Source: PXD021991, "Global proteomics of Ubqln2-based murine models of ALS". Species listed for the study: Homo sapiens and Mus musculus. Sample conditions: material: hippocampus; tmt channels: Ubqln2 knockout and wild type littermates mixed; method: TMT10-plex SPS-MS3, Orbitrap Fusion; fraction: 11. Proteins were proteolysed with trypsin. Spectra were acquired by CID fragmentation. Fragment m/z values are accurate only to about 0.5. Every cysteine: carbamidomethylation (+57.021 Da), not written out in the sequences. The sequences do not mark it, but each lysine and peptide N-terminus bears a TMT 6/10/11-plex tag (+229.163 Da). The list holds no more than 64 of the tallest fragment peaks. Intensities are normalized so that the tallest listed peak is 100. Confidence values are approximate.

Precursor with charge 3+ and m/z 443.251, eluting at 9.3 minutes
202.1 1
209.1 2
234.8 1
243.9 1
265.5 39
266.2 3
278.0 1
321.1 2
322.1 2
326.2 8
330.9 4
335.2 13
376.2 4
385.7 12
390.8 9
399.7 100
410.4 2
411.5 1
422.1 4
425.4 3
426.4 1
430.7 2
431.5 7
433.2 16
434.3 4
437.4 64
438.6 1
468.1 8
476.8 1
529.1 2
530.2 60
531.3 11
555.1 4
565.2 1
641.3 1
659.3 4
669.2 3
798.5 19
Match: THSNEPGK 0.99
Elemental formula: C51[13C]8H96N14[15N]2O18 | Calculated monoisotopic mass: 1326.7298 Da | Matched intensity: 82% | Backbone bonds with an ion: 6 of 7 | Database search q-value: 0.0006 | Protein: E3 ubiquitin-protein ligase makorin-2 (Mkrn2, Q9ERV1) | Protein positions: 94-101 | Order not fixed by the main ion series: T1-H2
Labelled peaks: 399.7 -> b5^2; 437.4 -> parent-18^3; 530.2 -> y3; 265.5 -> y3^2; 433.2 -> y2; 335.2 -> b4^2; 531.3 -> y3 isotope; 390.8 -> b5-18^2; 468.1 -> b2; 326.2 -> b4-18^2; 434.3 -> y2 isotope; 659.3 -> y4; 376.2 -> y1; 555.1 -> b3; 669.2 -> b4; 321.1 -> y4-18^2